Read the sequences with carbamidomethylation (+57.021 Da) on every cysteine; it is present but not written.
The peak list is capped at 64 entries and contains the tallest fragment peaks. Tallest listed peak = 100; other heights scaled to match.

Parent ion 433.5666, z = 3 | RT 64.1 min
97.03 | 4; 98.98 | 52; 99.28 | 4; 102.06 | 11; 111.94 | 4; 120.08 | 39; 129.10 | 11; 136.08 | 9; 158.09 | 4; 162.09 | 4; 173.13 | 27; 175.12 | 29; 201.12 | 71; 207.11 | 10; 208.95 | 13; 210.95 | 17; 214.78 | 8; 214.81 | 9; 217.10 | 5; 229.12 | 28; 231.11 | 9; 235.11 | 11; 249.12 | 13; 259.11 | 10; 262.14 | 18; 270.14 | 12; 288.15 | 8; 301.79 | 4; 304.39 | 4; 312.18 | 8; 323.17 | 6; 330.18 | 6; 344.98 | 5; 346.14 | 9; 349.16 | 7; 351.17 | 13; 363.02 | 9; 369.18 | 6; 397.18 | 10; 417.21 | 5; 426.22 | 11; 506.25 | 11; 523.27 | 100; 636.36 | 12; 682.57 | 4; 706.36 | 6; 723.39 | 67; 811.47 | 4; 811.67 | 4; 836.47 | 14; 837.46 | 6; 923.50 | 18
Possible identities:
- VEFSISLPNHR - 99%
Mods: none; Formula: C58H91N17O17; Theoretical neutral mass: 1297.6779 Da; Intensity explained: 63%; Bonds covered: 9 of 10; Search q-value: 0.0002; Order not fixed by the main ion series: V1-E2
Interpreted peaks:
imm. E: 102.06
imm. F: 120.08
y1-NH3: 158.09
y1: 175.12
a2: 201.12
internal FS-CO: 207.11
internal FS-H2O: 217.10
b2: 229.12
internal FS: 235.11
y4²⁺: 262.14
internal SIS-H2O: 270.14
internal SIS: 288.15
y2: 312.18
internal PNH: 349.16
y3: 426.22
y4-NH3: 506.25
y4: 523.27
y5: 636.36
y6-NH3: 706.36
y6: 723.39
y7: 836.47
y8: 923.50

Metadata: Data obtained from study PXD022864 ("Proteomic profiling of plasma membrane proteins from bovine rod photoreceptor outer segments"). Species in the dataset: Bos taurus and Mus musculus. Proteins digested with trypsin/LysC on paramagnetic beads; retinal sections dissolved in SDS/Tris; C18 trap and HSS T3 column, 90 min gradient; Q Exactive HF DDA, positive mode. The sample: material: retina serial section; section number: 1. Proteolytic enzyme: trypsin. Acquisition details: instrument Q Exactive HF, fragmentation HCD.